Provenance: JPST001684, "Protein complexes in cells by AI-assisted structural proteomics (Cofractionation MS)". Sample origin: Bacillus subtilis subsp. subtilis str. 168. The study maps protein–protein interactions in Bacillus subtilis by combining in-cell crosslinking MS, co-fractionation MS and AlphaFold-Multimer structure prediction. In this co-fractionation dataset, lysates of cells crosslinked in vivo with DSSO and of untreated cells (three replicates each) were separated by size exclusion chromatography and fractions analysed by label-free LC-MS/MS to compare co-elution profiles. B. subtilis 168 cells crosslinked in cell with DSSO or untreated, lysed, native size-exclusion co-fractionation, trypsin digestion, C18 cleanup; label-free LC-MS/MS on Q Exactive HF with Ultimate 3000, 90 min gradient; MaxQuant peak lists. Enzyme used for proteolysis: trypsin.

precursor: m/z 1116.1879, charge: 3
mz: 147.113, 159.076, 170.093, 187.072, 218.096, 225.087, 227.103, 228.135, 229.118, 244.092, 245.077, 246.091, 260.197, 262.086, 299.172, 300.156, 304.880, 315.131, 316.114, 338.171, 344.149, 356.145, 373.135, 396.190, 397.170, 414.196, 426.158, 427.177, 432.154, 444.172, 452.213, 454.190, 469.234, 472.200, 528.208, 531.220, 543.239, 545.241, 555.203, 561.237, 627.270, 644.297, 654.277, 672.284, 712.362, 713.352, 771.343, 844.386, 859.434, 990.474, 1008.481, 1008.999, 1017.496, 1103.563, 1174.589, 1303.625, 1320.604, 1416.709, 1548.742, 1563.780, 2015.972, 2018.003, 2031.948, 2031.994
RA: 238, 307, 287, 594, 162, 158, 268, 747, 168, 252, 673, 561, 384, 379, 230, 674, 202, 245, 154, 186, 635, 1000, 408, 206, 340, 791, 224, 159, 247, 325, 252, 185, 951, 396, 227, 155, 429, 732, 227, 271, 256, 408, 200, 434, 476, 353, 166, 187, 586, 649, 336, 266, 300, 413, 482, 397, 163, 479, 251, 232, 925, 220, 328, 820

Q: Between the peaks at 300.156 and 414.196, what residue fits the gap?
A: Taking the difference yields 114.040, in agreement with asparagine (N), residue mass 114.043.

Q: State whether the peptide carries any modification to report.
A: Reportable modification: yes; oxidation on M18.

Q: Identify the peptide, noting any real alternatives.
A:
1) DAINMVEAGADEVPEEIM(ox)LEAIMFGHEEIK [confident, 99%]

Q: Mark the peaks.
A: 147.113 = y1, 159.076 = a2, 187.072 = b2, 218.096 = int NM-28, 227.103 = int PE, 228.135 = int IN, 229.118 = int VE, 244.092 = int GAD, 245.077 = int DE, 246.091 = int NM, 260.197 = y2, 299.172 = int AIN, 300.156 = b3, 315.131 = int AGAD, 316.114 = int ADE, 344.149 = int DEV, 356.145 = int PEE, 373.135 = int GADE, 396.190 = b4-18, 397.170 = b4-17, 414.196 = b4, 469.234 = int PEEI, 528.208 = b5-17, 545.241 = b5, 627.270 = b6-17, 644.297 = b6, 712.362 = y6, 844.386 = b8, 859.434 = y7, 990.474 = y8, 1103.563 = y9, 1174.589 = y10, 1303.625 = y11, 1416.709 = y12, 1563.780 = y13, 2031.994 = y17